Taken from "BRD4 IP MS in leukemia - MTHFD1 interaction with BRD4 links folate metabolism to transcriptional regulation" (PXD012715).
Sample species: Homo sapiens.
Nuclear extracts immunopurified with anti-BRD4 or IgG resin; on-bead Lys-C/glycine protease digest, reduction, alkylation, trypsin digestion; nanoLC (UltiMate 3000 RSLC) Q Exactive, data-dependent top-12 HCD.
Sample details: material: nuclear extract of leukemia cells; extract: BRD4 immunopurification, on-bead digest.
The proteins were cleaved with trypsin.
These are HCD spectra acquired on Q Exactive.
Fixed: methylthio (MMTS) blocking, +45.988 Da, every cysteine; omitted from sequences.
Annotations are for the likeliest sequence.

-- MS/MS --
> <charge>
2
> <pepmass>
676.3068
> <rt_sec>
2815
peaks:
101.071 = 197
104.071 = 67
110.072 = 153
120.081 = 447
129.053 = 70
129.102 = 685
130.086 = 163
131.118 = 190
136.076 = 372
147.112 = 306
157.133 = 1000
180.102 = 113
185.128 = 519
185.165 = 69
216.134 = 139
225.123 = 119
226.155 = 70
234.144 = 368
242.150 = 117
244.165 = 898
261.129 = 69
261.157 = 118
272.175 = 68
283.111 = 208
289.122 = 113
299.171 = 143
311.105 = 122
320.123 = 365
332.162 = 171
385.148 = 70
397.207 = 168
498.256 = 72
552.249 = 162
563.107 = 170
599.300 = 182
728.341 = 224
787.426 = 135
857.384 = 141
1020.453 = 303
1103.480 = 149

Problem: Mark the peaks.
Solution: 147.112: y(1), 234.144: y(2), 397.207: y(3), 498.256: y(4), 599.300: y(5), 728.341: y(6), 857.384: y(7), 1020.453: y(8), 185.128: b(2), 332.162: b(3), 129.102: y(1)-H2O, 130.086: y(1)-NH3, 216.134: y(2)-H2O, 1103.480: y(9)-CH4SO, 157.133: a(2), 283.111: internal M(ox)Y-CO, 311.105: internal M(ox)Y, 136.076: Y immonium

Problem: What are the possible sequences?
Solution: AIM(ox)YEETTYSK
Reliability: 0.99

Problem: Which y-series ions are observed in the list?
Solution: y1, y2, y3, y4, y5, y6, y7 and y8.

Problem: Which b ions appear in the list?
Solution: b2 and b3.

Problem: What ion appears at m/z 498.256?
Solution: The m/z 498.256 peak is y(4), meaning the last 4 residues (TYSK), charge 1+.

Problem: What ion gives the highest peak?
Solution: The ion a(2) accounts for m/z 157.133: the first 2 residues (AI), charge 1+, minus CO.